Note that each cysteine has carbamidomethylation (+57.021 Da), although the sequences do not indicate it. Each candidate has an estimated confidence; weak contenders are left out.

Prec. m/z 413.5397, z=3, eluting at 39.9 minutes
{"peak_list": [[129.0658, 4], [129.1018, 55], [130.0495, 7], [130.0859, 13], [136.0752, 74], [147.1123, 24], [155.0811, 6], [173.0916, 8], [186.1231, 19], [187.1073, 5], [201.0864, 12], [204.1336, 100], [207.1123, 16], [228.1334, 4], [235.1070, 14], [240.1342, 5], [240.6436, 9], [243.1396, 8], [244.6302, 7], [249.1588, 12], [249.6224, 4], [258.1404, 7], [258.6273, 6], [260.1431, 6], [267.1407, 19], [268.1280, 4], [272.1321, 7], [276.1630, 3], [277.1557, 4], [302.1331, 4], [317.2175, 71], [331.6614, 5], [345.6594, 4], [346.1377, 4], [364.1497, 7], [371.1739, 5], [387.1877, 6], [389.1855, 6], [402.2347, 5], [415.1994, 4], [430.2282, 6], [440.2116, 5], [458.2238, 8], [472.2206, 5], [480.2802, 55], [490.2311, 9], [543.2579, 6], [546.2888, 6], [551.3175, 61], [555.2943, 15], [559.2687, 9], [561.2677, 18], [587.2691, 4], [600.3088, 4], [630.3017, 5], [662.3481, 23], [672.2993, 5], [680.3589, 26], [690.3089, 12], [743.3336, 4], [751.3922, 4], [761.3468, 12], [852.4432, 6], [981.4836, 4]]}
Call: unknown
Observed mass: 1237.597 Da

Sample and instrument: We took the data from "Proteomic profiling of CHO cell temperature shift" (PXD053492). The sample derives from Cricetulus griseus. The study asks how lowering culture temperature changes the proteome of a monoclonal antibody-producing CHO-K1 cell line. Shake-flask cultures were grown at 37 °C, and after 48 h some flasks were shifted to 31 °C while the others stayed at 37 °C. Cells were sampled for label-free LC-MS/MS proteomics. Sample conditions: strain: CHO-K1 (monoclonal antibody producing); material: cells; medium: SFM-II; treatment: temperature shift to 31 °C. Enzyme: trypsin. Tandem mass spectra were obtained on Orbitrap Eclipse by means of HCD fragmentation.